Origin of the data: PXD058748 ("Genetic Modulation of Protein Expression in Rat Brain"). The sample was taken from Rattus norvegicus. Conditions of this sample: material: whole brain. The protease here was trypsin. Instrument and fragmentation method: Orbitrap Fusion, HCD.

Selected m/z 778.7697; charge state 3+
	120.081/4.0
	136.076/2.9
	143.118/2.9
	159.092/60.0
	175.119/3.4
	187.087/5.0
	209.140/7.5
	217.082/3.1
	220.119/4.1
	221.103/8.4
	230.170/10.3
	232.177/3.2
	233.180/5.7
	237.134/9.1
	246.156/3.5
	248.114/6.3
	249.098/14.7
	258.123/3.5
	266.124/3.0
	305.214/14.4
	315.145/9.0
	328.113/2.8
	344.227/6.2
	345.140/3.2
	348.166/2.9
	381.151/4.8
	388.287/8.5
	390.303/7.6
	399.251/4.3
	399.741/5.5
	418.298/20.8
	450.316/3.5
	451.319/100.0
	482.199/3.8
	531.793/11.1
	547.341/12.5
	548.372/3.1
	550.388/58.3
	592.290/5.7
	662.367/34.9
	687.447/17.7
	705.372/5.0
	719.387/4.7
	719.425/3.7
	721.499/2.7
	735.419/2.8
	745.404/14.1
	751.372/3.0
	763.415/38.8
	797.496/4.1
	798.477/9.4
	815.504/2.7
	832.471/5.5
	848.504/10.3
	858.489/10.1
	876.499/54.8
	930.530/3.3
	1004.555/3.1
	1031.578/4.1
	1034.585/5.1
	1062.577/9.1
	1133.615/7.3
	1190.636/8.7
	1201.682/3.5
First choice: [TMTpro]-LEDTLWAGLTDQHVK[TMTpro] [0.99]
Modifications: a TMTpro tag on the N-terminus and a TMTpro tag on K15
Molecular formula: C93[13C]14H170N22[15N]4O31
Theoretical neutral mass: 2333.2876 Da
Bonds covered: 14 of 14
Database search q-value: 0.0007
Protein: 3-ketoacyl-CoA thiolase, mitochondrial (Acaa2, P13437)
Protein positions: 144-158
Species: Rattus norvegicus
Order not fixed by the main ion series: none
Fragment annotation:
	120.081/4.0 <n/a>
	136.076/2.9 <n/a>
	143.118/2.9 <n/a>
	159.092/60.0 <immonium W>
	175.119/3.4 <n/a>
	187.087/5.0 <n/a>
	209.140/7.5 <internal HV-28>
	217.082/3.1 <internal DT>
	220.119/4.1 <n/a>
	221.103/8.4 <n/a>
	230.170/10.3 <n/a>
	232.177/3.2 <n/a>
	233.180/5.7 <n/a>
	237.134/9.1 <internal HV>
	246.156/3.5 <n/a>
	248.114/6.3 <n/a>
	249.098/14.7 <n/a>
	258.123/3.5 <internal WA>
	266.124/3.0 <internal QH>
	305.214/14.4 <tag ion>
	315.145/9.0 <internal WAG>
	328.113/2.8 <n/a>
	344.227/6.2 <y3^2>
	345.140/3.2 <internal TDQ>
	348.166/2.9 <n/a>
	381.151/4.8 <internal DQH>
	388.287/8.5 <n/a>
	390.303/7.6 <a1>
	399.251/4.3 <n/a>
	399.741/5.5 <y4-17^2>
	418.298/20.8 <b1>
	450.316/3.5 <n/a>
	451.319/100.0 <y1>
	482.199/3.8 <internal TDQH>
	531.793/11.1 <n/a>
	547.341/12.5 <b2>
	548.372/3.1 <n/a>
	550.388/58.3 <y2>
	592.290/5.7 <n/a>
	662.367/34.9 <b3>
	687.447/17.7 <y3>
	705.372/5.0 <n/a>
	719.387/4.7 <n/a>
	719.425/3.7 <n/a>
	721.499/2.7 <n/a>
	735.419/2.8 <a4>
	745.404/14.1 <b4-18>
	751.372/3.0 <n/a>
	763.415/38.8 <b4>
	797.496/4.1 <y4-18>
	798.477/9.4 <y4-17>
	815.504/2.7 <y4>
	832.471/5.5 <n/a>
	848.504/10.3 <a5>
	858.489/10.1 <b5-18>
	876.499/54.8 <b5>
	930.530/3.3 <y5>
	1004.555/3.1 <n/a>
	1031.578/4.1 <y6>
	1034.585/5.1 <a6>
	1062.577/9.1 <b6>
	1133.615/7.3 <b7>
	1190.636/8.7 <b8>
	1201.682/3.5 <y8>